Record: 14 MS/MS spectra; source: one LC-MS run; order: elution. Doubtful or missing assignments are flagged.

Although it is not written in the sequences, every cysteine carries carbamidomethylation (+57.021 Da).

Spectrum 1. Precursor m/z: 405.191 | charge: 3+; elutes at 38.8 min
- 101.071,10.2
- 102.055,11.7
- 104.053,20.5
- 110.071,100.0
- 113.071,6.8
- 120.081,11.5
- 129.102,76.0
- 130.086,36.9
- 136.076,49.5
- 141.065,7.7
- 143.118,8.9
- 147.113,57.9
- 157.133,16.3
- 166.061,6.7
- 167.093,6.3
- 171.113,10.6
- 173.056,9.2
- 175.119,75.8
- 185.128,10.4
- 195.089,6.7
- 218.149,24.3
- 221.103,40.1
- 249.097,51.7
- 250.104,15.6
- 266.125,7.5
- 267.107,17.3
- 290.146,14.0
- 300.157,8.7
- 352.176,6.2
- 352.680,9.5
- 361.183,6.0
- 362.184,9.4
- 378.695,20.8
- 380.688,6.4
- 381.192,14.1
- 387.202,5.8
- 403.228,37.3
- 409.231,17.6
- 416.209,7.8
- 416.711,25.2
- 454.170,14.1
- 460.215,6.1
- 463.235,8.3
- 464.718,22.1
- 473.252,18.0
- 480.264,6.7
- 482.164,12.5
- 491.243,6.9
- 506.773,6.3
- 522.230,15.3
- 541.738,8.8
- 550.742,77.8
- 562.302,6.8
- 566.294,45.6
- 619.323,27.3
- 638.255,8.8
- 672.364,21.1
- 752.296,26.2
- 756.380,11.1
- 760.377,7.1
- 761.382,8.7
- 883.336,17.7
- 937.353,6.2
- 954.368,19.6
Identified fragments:
  147.11 y1
  218.15 y2
  463.24 y4
  562.30 y5
  619.32 y6
  756.38 y7
  378.70 y7^2+
  464.72 y9^2+
  522.23 y10^2+
  550.74 y11^2+
  171.11 b2
  129.10 y1-H2O
  130.09 y1-NH3
  541.74 y11-H2O^2+
  143.12 a2
  104.05 immonium M
  110.07 immonium H
Peptide matches:
  IGDGDHGVNMAK, probability 99%
Molecular formula: C49H80N16O18S; Cleavages seen: 9 of 11; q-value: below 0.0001

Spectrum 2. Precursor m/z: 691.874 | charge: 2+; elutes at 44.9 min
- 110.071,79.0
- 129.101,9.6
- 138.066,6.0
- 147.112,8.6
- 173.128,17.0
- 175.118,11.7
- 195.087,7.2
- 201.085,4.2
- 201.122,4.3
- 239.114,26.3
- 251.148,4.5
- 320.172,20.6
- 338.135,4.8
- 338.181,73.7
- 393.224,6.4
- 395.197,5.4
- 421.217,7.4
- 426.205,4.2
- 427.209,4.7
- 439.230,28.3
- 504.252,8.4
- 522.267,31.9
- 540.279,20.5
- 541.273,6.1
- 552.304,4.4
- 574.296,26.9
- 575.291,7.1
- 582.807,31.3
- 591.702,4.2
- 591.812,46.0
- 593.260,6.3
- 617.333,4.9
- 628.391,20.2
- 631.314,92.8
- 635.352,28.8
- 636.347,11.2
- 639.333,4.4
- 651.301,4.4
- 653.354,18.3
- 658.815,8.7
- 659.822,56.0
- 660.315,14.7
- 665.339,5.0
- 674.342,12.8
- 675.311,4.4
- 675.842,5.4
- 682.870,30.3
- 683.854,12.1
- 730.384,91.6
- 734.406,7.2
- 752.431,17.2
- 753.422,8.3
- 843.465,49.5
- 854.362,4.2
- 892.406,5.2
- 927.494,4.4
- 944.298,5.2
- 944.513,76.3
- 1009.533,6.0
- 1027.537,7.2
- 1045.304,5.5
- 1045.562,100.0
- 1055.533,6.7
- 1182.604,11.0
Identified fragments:
  175.12 y1
  574.30 y5
  631.31 y6
  730.38 y7
  843.47 y8
  944.51 y9
  1045.56 y10
  1182.60 y11
  591.81 y11^2+
  201.12 b2
  338.18 b3
  439.23 b4
  540.28 b5
  653.35 b6
  752.43 b7
  927.49 y9-NH3
  1027.54 y10-H2O
  582.81 y11-H2O^2+
  320.17 b3-H2O
  421.22 b4-H2O
  522.27 b5-H2O
  635.35 b6-H2O
  734.41 b7-H2O
  173.13 a2
  682.87 precursor-H2O^2+
  239.11 HT internal
  251.15 LH internal
  110.07 immonium H
Peptide matches:
  SLHTTIVGPSSQR, probability 99%
Molecular formula: C58H99N19O20; Cleavages seen: 8 of 12; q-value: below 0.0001

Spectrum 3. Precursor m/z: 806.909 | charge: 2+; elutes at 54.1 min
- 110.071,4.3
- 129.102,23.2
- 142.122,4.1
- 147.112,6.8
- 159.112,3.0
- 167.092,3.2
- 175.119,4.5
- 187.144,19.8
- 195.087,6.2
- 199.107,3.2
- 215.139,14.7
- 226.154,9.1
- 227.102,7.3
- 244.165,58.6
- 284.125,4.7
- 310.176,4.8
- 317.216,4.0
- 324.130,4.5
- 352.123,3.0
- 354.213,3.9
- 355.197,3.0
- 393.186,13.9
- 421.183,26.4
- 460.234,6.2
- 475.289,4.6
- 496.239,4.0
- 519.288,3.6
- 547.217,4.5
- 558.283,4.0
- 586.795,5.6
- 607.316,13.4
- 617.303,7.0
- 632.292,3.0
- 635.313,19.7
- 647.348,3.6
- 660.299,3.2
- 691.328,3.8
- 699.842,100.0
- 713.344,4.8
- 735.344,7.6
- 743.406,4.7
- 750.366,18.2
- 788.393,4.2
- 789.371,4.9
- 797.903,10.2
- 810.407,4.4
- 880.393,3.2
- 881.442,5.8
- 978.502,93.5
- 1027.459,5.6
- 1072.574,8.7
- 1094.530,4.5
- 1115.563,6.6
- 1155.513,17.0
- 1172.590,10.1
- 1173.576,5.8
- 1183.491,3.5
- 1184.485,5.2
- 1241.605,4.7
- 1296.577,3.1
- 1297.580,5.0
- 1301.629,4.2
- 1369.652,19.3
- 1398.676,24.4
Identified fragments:
  147.11 y1
  244.17 y2
  519.29 y4
  647.35 y5
  810.41 y6
  881.44 y7
  978.50 y8
  1115.56 y9
  558.28 y9^2+
  1172.59 y10
  586.80 y10^2+
  1301.63 y11
  1398.68 y12
  699.84 y12^2+
  750.37 y13^2+
  215.14 b2
  635.31 b6
  1094.53 b10
  1369.65 b12
  129.10 y1-H2O
  226.15 y2-H2O
  354.21 y3-H2O
  355.20 y3-NH3
  691.33 y12-NH3^2+
  617.30 b6-H2O
  187.14 a2
  607.32 a6
  797.90 precursor-H2O^2+
  167.09 GH-CO internal
  195.09 GH internal
  199.11 TP internal
  227.10 PE internal
  284.13 PEG internal
  324.13 EGH internal
  421.18 PEGH internal
  735.34 PAYQFQ internal
  110.07 immonium H
Peptide matches:
  ITPEGHPAYQFQPK, probability 99%
Molecular formula: C75H109N19O21; Cleavages seen: 12 of 13; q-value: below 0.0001

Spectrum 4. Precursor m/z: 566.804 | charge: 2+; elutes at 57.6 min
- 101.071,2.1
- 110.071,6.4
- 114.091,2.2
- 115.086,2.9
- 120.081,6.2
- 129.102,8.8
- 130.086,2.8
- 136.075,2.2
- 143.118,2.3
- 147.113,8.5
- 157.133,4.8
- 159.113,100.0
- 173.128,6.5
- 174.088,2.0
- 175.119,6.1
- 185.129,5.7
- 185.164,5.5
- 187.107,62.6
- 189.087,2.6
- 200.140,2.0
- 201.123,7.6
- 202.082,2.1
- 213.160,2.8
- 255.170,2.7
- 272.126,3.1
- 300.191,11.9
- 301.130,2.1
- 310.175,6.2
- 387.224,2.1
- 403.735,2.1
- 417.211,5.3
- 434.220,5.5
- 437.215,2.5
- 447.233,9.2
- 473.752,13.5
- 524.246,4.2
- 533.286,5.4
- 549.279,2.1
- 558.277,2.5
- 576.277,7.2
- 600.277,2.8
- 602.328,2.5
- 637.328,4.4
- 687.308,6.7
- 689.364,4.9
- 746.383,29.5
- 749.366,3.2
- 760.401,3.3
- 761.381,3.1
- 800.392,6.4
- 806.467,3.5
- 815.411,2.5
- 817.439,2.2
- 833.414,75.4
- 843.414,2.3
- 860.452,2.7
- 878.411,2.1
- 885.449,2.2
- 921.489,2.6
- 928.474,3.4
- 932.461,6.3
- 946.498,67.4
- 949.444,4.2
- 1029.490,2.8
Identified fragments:
  147.11 y1
  310.18 y2
  447.23 y3
  576.28 y4
  689.36 y5
  746.38 y6
  833.41 y7
  417.21 y7^2+
  946.50 y8
  473.75 y8^2+
  187.11 b2
  300.19 b3
  387.22 b4
  129.10 y1-H2O
  130.09 y1-NH3
  815.41 y7-H2O
  159.11 a2
  173.13 LS-CO internal
  185.16 VL-CO internal
  201.12 LS internal
  213.16 VL internal
  301.13 HY internal
  437.22 GIEH internal
  110.07 immonium H
  136.08 immonium Y
Peptide matches:
  SVLSGIEHYK, probability 99%
Molecular formula: C51H81N13O16; Cleavages seen: 8 of 9; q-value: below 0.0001

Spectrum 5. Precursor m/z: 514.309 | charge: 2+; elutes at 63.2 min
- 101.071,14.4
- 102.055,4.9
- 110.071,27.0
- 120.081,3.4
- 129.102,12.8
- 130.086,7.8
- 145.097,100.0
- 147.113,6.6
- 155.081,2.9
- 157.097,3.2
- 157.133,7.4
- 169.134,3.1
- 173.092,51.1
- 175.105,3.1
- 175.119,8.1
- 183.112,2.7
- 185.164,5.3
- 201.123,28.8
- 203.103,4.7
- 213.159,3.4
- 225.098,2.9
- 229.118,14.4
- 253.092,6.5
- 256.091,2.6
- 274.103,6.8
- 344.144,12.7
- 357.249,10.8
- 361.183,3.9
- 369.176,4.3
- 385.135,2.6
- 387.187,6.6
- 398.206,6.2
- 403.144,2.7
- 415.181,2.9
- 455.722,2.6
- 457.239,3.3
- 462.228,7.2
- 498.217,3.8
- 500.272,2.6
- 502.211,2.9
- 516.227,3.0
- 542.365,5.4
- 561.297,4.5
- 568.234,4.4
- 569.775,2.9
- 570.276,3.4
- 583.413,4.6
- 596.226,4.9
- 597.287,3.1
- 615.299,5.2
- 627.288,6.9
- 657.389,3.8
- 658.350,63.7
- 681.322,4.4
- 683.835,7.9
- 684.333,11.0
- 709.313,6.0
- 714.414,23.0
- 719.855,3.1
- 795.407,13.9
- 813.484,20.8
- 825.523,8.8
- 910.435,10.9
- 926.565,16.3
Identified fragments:
  147.11 y1
  583.41 y5
  825.52 y8
  926.57 y9
  203.10 b2
  129.10 y1-H2O
  130.09 y1-NH3
  175.11 a2
Peptide matches:
  TTGNAPILLK, probability 90%
Molecular formula: C46H82N12O14; Cleavages seen: 4 of 9; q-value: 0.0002
Apparently also in the isolation window: TALDDIDHPVTGER, 3+, precursor 513.59. Ions: b2 173.09, y1 175.12, y3 361.18, y4 462.23, b5 516.23, y5 561.30, y6 658.35, y7 795.41, y8 910.44

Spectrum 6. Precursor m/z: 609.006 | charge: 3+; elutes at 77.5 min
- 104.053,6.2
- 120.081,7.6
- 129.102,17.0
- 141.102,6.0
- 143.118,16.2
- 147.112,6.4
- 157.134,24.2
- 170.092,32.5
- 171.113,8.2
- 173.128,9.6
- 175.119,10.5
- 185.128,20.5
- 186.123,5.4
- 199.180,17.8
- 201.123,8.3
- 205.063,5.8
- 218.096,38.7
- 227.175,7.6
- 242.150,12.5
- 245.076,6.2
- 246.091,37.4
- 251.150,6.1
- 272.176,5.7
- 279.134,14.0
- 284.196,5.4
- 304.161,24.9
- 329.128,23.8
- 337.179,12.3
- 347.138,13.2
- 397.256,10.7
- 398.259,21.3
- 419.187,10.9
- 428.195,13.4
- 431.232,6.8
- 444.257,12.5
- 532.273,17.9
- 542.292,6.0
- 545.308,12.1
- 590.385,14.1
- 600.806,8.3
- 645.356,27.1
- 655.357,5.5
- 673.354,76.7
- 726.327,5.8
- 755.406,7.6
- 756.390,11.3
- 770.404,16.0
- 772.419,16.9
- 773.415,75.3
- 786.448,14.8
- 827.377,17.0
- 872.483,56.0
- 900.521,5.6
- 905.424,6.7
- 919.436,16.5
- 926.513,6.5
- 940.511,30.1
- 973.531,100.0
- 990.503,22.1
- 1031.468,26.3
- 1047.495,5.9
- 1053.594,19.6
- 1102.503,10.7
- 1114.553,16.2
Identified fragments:
  147.11 y1
  673.35 y6
  337.18 y6^2+
  772.42 y7
  542.29 b6
  770.40 b8
  940.51 b10
  1053.59 b11
  129.10 y1-H2O
  201.12 y2-NH3
  120.08 b3-H2O^2+
Peptide matches:
  KAGADVLDLGIVPDDKAK, probability 90%
Molecular formula: C80H137N21O27; Cleavages seen: 6 of 17; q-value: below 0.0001
Apparently also in the isolation window: NMTVQILDER, 2+, precursor 609.81. Ions: y1 175.12, b2 246.09, y2 304.16, b3 347.14, y3 419.19, y4 532.27, y5 645.36, y6 773.42, y7 872.48, y8 973.53

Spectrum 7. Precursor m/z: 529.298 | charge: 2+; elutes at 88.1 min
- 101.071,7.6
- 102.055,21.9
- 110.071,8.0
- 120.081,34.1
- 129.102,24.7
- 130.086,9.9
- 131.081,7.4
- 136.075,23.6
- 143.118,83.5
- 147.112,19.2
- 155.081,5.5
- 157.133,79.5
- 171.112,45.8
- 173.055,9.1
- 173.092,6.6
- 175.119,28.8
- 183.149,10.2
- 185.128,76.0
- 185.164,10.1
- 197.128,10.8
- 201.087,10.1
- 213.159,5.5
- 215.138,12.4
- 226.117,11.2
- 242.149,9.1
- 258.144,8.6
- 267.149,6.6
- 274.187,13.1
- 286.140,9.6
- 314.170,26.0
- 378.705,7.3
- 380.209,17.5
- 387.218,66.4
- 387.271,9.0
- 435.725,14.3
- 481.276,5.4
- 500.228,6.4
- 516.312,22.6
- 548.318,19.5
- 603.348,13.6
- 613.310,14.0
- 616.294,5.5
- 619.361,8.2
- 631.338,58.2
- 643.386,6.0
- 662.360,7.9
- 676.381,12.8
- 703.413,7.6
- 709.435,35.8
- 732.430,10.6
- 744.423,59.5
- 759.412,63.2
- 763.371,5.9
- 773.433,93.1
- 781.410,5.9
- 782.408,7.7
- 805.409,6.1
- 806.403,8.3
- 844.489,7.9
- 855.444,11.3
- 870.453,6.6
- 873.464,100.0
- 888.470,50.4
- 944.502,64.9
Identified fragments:
  175.12 y1
  274.19 y2
  387.27 y3
  516.31 y4
  631.34 y5
  744.42 y6
  873.46 y7
  944.50 y8
  185.13 b2
  314.17 b3
  157.13 a2
  102.06 immonium E
Peptide matches:
  LAELDELVR, probability 99%
Molecular formula: C46H80N12O16; Cleavages seen: 8 of 8; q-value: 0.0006

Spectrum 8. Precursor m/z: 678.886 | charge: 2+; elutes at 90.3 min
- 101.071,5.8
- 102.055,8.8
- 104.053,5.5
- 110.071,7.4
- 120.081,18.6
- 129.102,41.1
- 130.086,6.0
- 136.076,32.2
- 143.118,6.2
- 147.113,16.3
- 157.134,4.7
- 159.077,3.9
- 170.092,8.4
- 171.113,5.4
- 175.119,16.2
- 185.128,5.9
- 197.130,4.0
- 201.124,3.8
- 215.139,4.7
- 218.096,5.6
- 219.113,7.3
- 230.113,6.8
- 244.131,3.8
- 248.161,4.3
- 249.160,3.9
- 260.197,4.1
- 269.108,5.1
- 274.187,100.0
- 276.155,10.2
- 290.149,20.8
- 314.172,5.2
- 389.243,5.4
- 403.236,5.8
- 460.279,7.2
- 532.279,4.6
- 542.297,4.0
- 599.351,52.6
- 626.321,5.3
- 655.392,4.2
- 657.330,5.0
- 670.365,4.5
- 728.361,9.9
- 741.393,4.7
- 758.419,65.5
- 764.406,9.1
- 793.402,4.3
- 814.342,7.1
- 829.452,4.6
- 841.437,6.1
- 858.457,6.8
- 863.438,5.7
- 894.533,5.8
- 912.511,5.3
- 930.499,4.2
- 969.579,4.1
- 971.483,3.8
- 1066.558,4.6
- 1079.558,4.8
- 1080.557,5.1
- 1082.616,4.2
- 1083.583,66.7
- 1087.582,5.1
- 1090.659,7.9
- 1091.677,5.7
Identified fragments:
  175.12 y1
  274.19 y2
  599.35 y5
  1087.58 y9
  758.42 b6
  1083.58 b9
  542.30 b9^2+
  741.39 b6-NH3
  1066.56 b9-NH3
  670.37 precursor-NH3^2+
  136.08 immonium Y
Peptide matches:
  RIPYIDPLDVR, probability 90%
Molecular formula: C62H101N17O17; Cleavages seen: 4 of 10; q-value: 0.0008

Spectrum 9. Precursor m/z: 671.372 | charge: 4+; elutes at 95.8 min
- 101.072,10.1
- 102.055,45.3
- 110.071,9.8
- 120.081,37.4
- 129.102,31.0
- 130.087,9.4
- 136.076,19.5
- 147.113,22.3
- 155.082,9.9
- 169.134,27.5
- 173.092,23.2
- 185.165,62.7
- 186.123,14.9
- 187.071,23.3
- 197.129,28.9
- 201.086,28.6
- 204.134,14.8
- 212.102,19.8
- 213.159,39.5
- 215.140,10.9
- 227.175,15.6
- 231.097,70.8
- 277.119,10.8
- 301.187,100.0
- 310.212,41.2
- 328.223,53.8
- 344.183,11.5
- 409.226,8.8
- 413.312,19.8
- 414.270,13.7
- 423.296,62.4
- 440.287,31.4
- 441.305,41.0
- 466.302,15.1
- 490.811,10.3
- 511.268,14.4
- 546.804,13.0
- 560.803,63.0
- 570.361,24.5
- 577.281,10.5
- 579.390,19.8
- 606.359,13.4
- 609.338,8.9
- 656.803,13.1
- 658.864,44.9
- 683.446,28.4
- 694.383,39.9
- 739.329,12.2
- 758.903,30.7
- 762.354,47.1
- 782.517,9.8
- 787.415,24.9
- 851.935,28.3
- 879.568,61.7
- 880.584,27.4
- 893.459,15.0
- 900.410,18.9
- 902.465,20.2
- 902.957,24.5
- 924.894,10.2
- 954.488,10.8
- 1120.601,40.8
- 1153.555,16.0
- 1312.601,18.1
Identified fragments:
  147.11 y1
  204.13 y2
  301.19 y3
  414.27 y4
  570.36 y6
  683.45 y7
  782.52 y8
  879.57 y9
  440.29 y9^2+
  490.81 y10^2+
  409.23 b8^2+
  511.27 b10^2+
  1120.60 b11
  560.80 b11^2+
  658.86 b13^2+
  694.38 b14^2+
  758.90 b15^2+
  787.42 b16^2+
  851.94 b17^2+
  902.47 b18^2+
  129.10 y1-H2O
  130.09 y1-NH3
  186.12 y2-H2O
  893.46 b18-H2O^2+
  155.08 PG internal
  169.13 PV-CO internal
  173.09 AE-CO internal
  185.17 VI-CO internal
  187.07 EG internal
  197.13 PV internal
  201.09 AE internal
  213.16 VI internal
  231.10 ET internal
  310.21 PVI internal
  466.30 PVIGV internal
  579.39 PVIGVI internal
  102.06 immonium E
  110.07 immonium H
  120.08 immonium F
Peptide matches:
  ARPVNAAHFGVPVAEGETPVIGVIPGK, probability 50%
  ARPVNAAHFGVPVAEGETPVIGVLPGK, probability 50%
The I/L forms fit the peaks equally well.

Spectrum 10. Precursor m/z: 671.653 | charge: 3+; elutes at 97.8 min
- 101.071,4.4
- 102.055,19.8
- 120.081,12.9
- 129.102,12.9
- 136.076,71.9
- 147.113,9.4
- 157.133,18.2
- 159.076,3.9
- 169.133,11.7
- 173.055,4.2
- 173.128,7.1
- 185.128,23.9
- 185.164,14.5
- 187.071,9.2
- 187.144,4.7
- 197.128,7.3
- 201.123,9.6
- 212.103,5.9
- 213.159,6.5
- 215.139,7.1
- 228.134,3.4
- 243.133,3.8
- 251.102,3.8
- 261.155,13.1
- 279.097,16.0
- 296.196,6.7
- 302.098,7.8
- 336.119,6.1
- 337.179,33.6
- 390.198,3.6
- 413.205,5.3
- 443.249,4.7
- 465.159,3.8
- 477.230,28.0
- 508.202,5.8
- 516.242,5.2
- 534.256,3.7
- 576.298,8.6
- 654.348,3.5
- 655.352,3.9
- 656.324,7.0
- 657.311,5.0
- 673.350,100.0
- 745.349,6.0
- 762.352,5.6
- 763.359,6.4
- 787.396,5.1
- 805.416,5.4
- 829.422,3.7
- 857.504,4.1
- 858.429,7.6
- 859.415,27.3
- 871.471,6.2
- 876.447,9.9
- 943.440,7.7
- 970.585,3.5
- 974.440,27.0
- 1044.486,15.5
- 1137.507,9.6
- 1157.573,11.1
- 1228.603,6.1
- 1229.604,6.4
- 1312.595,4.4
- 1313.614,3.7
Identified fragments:
  147.11 y1
  261.16 y2
  390.20 y3
  477.23 y4
  576.30 y5
  673.35 y6
  337.18 y6^2+
  859.42 y8
  974.44 y9
  1137.51 y10
  201.12 b2
  443.25 b4
  876.45 b9
  129.10 y1-H2O
  656.32 y6-NH3
  296.20 b3-H2O
  787.40 b8-H2O
  858.43 b9-H2O
  173.13 a2
  159.08 TG internal
  169.13 PV-CO internal
  173.06 DG internal
  187.07 EG internal
  197.13 PV internal
  215.14 LE-CO internal
  243.13 LE internal
  251.10 YD-CO internal
  279.10 YD internal
  302.10 DGE internal
  336.12 YDG internal
  413.21 EPVS internal
  465.16 YDGE internal
  102.06 immonium E
  120.08 immonium F
  136.08 immonium Y
Peptide matches:
  ISLEGFTGAYDGEPVSENK, probability 99%
Molecular formula: C88H133N21O33; Cleavages seen: 11 of 18; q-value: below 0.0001; Protein match: Invasion-associated protein (RL2390, Q1MGN9)

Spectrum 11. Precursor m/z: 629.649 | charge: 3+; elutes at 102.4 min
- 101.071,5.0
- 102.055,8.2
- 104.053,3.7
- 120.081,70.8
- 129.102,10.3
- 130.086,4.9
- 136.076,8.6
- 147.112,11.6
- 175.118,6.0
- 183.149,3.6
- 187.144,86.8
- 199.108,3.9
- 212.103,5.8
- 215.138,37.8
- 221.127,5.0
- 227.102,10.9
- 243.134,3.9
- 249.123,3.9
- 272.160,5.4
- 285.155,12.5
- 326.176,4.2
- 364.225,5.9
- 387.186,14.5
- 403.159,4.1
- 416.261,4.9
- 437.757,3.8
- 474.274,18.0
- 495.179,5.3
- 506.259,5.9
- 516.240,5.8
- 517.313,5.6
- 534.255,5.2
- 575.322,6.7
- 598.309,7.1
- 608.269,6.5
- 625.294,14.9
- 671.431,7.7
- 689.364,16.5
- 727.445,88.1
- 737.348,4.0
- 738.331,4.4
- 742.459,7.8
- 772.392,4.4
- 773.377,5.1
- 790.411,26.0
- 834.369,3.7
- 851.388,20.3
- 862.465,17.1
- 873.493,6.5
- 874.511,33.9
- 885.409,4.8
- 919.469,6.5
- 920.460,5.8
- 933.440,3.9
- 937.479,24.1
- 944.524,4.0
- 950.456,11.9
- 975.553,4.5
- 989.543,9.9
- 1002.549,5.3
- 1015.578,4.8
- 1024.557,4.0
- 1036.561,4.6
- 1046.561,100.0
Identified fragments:
  147.11 y1
  474.27 y4
  575.32 y5
  689.36 y6
  790.41 y7
  937.48 y8
  212.10 b3
  625.29 b7
  851.39 b9
  950.46 b10
  129.10 y1-H2O
  130.09 y1-NH3
  919.47 y8-H2O
  920.46 y8-NH3
  495.18 b6-NH3
  608.27 b7-NH3
  834.37 b9-NH3
  102.06 immonium E
  104.05 immonium M
  120.08 immonium F
Peptide matches:
  GGPNGELPEVFTNTPMVK, probability 99%
Molecular formula: C83H131N21O27S; Cleavages seen: 9 of 17; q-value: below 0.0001

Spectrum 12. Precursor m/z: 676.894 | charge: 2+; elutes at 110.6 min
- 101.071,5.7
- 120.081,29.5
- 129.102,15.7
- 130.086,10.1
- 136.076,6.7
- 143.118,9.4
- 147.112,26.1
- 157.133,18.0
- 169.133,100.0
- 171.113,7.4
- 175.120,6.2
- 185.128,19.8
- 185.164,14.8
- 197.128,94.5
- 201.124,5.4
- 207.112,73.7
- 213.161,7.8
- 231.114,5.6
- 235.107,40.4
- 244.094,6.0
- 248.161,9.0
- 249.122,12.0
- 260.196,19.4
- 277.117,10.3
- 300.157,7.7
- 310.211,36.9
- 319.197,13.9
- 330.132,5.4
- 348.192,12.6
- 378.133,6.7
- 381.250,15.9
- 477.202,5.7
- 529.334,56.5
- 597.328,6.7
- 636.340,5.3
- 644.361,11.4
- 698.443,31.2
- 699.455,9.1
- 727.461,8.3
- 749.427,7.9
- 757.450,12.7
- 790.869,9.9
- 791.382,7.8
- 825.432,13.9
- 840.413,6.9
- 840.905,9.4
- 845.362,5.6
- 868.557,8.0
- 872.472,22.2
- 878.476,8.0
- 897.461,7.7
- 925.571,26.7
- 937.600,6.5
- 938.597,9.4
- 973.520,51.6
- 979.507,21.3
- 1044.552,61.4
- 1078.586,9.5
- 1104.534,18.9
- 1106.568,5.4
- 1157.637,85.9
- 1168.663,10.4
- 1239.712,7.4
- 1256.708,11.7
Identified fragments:
  147.11 y1
  260.20 y2
  698.44 y6
  868.56 y8
  925.57 y9
  1168.66 y11
  1239.71 y12
  185.13 b2
  300.16 b3
  129.10 y1-H2O
  130.09 y1-NH3
  157.13 a2
  101.07 immonium Q
Peptide matches:
  IADQGGLPLLDLK, probability 90%
Molecular formula: C61H105N15O19; Cleavages seen: 8 of 12; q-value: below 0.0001

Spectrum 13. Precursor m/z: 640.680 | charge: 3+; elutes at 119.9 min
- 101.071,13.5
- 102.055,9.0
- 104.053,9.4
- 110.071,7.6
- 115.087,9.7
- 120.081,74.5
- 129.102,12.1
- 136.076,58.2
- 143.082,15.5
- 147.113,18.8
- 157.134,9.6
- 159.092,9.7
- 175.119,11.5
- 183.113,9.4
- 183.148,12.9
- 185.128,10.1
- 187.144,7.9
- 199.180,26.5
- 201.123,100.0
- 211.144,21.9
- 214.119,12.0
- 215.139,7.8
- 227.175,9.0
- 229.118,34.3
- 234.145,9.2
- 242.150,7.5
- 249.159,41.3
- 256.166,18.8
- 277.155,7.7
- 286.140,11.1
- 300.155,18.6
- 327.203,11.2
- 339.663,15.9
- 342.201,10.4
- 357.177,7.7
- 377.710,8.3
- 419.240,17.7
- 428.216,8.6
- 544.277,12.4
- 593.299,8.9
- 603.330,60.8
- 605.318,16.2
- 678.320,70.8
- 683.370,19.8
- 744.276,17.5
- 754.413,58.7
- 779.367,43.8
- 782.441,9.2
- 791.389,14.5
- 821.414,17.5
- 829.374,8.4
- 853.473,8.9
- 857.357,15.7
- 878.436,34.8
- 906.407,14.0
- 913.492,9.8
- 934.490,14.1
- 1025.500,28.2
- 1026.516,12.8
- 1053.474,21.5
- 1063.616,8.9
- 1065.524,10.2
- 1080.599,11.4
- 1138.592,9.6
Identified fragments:
  175.12 y1
  678.32 y5
  339.66 y5^2+
  779.37 y6
  878.44 y7
  1025.50 y8
  1138.59 y9
  143.08 b2
  256.17 b3
  327.20 b4
  683.37 b8
  782.44 b9
  115.09 a2
  242.15 AAV internal
  286.14 AVD internal
  357.18 AAVD internal
  102.06 immonium E
  120.08 immonium F
  136.08 immonium Y
Peptide matches:
  AAIAAVDAVLFVTPEYNR, probability 99%
Molecular formula: C88H138N22O26; Cleavages seen: 10 of 17; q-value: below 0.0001
Apparently also in the isolation window: EVFDWADPFR, 2+, precursor 641.30. Ions: b2 229.12, y3 419.24, y6 791.39, y7 906.41, y8 1053.47

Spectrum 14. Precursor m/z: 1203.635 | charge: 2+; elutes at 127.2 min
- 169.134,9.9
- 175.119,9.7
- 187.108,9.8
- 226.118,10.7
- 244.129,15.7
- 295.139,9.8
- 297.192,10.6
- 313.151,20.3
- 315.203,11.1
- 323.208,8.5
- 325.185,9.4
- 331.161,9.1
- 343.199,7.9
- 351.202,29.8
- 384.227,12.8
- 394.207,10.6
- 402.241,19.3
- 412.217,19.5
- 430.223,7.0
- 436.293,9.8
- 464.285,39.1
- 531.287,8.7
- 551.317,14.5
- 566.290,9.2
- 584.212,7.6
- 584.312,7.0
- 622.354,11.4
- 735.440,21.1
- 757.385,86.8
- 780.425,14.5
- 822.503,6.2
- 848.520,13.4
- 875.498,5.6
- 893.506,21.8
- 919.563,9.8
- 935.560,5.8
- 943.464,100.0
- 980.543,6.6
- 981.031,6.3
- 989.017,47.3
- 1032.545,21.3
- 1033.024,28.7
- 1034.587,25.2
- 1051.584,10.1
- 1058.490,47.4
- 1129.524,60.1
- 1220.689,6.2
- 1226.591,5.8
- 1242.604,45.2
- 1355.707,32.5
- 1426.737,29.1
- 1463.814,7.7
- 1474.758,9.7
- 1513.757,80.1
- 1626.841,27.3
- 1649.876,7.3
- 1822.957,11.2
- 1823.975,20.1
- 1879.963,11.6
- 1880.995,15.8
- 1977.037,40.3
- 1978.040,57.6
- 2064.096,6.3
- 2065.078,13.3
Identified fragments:
  175.12 y1
  402.24 y3
  531.29 y4
  757.39 y6
  943.46 y7
  1058.49 y8
  1129.52 y9
  1242.60 y10
  1355.71 y11
  1426.74 y12
  1513.76 y13
  1626.84 y14
  1822.96 y16
  1879.96 y17
  1977.04 y18
  989.02 y18^2+
  2064.10 y19
  1032.55 y19^2+
  244.13 b3
  343.20 b4
  430.22 b5
  584.31 b7
  780.43 b9
  893.51 b10
  980.54 b11
  1051.58 b12
  1463.81 b16
  1649.88 b17
  226.12 b3-H2O
  325.19 b4-H2O
  412.22 b5-H2O
  566.29 b7-H2O
  875.50 b10-H2O
  315.20 a4
  187.11 SV internal
  331.16 GSVS internal
  351.20 PGPV internal
  464.29 PGPVI internal
  551.32 PGPVIS internal
  1823.98 y16 M+1
  1978.04 y18 M+1
Peptide matches:
  VGSVSPGPVISALLADWPEENLR, probability 99%
Molecular formula: C108H172N28O34; Cleavages seen: 17 of 22; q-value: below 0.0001

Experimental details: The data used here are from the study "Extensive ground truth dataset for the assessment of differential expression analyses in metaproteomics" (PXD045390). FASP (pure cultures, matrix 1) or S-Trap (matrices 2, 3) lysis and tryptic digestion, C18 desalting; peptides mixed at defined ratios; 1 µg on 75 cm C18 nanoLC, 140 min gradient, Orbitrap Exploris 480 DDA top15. Cleavage enzyme: trypsin. Mass spectrometer: Orbitrap Exploris 480. Fragmentation method: HCD.